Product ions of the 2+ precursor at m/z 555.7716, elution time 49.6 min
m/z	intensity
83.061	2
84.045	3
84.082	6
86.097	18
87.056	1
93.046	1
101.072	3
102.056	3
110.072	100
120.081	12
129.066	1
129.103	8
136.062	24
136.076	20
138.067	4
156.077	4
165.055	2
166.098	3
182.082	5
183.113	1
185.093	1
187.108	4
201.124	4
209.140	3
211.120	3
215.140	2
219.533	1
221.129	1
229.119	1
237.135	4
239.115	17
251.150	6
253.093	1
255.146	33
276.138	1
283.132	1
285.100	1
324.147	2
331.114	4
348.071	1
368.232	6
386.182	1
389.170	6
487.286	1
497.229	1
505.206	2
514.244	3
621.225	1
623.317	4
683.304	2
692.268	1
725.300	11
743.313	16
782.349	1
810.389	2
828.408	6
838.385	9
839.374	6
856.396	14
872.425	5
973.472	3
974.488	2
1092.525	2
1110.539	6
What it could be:
#1 HTFQNDIHV (secure)
PTMs: none
Theoretical neutral mass: 1109.5254 Da
Protein: Delta(24)-sterol reductase (DHCR24, Q15392)
Residues: 399-407
Order not fixed by the main ion series: N5-D6
Peak assignments: 110.072 = imm(H), 255.146 = y2, 86.097 = imm(L/I), 239.115 = b2, 743.313 = b6, 856.396 = b7, 120.081 = imm(F), 725.300 = b6-H2O, 838.385 = b7-H2O, 251.150 = int. IH, 368.232 = y3, 839.374 = b7-NH3, 1110.539 = precursor, 872.425 = y7, 237.135 = y2-H2O, 201.124 = int. DI-CO, 211.120 = a2, 973.472 = y8, 84.045 = imm(Q-NH3), 101.072 = imm(Q), 514.244 = b4, 505.206 = int. FQND, 386.182 = b3, 229.119 = int. DI, 497.229 = b8++, 87.056 = imm(N)

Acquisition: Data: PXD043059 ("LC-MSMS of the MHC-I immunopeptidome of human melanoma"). Species sampled: Homo sapiens. Recorded for this sample: extract: MHC class I immunoprecipitated peptides. No protease was used to prepare these peptides. The data come from orbitrap.